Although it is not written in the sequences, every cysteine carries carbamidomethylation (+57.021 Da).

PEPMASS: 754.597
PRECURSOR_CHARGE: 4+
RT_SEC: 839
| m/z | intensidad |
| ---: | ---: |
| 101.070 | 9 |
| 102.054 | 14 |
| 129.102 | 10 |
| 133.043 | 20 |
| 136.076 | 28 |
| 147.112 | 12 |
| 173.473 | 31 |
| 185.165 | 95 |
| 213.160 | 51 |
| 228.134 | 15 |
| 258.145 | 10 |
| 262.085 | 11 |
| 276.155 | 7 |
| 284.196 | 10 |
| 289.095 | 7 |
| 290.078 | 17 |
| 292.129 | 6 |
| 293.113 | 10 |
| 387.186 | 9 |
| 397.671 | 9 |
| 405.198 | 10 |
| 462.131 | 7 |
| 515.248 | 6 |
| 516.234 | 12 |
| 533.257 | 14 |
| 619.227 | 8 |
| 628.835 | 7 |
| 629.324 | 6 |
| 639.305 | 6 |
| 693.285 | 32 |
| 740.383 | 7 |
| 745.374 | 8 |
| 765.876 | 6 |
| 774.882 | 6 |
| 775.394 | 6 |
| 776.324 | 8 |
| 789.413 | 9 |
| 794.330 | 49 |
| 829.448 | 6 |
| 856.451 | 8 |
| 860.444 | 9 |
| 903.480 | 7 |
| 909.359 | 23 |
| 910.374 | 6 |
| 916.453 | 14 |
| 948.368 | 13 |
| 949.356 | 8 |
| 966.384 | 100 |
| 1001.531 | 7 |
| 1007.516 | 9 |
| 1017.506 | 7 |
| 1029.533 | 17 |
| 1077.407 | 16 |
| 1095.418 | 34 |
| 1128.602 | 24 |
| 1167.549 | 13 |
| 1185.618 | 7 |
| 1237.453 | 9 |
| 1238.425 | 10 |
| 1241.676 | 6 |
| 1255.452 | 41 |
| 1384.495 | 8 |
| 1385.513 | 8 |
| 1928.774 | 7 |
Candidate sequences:
1. LVASK(gg)TDGK(gg)IVQYECEGDTCQEEK, probability 0.85
Calculated mass: 3014.3597 Da | Backbone bonds with an ion: 16 of 23 | Protein: BRCA1-associated protein (Brap, Q99MP8) | Residues the ladder does not order: L1-V2, S4-D7, G8-K9, V11-Y13
Fragment ions: immonium Q (101.070) | immonium E (102.054) | y1-H2O+ (129.102) | immonium C(cam) (133.043) | immonium Y (136.076) | y1+ (147.112) | a2+ (185.165) | b2+ (213.160) | int(VQ) (228.134) | y2-H2O+ (258.145) | int(TC) (262.085) | y2+ (276.155) | b3+ (284.196) | int(CQ) (289.095) | int(EC) (290.078) | int(QY) (292.129) | int(YE) (293.113) | y3-H2O+ (387.186) | y6++ (397.671) | y3+ (405.198) | int(CEGD) (462.131) | y4-H2O+ (515.248) | y4-NH3+ (516.234) | y4+ (533.257) | y10-H2O++ (619.227) | y5+ (693.285) | y6-H2O+ (776.324) | y6+ (794.330) | b7+ (829.448) | y7+ (909.359) | y8-H2O+ (948.368) | y8-NH3+ (949.356) | y8+ (966.384) | y9-H2O+ (1077.407) | y9+ (1095.418) | b9+ (1128.602) | y10-H2O+ (1237.453) | y10-NH3+ (1238.425) | b10+ (1241.676) | y10+ (1255.452) | y11+ (1384.495)

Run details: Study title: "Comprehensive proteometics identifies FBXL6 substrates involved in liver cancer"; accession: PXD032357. The sample material stems from Mus musculus. Sample details: material: liver tissue; health: hepatocellular carcinoma. Digest: trypsin. Instrument and fragmentation method: Orbitrap Fusion, HCD.